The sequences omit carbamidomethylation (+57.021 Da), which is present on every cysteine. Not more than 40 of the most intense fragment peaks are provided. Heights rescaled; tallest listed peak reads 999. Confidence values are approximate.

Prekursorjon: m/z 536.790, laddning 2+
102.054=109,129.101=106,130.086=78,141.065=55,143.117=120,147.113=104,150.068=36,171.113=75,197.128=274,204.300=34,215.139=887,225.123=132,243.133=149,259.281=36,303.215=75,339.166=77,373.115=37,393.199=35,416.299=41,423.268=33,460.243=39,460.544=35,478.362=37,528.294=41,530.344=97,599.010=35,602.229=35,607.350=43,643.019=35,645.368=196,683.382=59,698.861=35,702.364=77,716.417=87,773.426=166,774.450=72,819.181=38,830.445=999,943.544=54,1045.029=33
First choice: ELGGADNIRK
Chance of being right: 0.99
Also possible: none found
Modifications: none
Formula: C44H77N15O16
Explained intensity: 75%
Cleavages seen: 9 of 9
Precursor neutral mass: 1071.565 Da
Fragment annotation: y8 at 830.445; a2 at 215.139; y5 at 645.368; y7 at 773.426; b2 at 243.133; b2-H2O at 225.123; internal LG-CO at 143.117; a1 at 102.054; y1-H2O at 129.101; y1 at 147.113; y4 at 530.344; y6 at 716.417; y1-NH3 at 130.086; b4-H2O at 339.166; internal LG at 171.113; y2 at 303.215; y9 at 943.544; y3 at 416.299

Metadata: Sample species: Homo sapiens. Proteolytic enzyme: trypsin. Peptide fragmentation: HCD.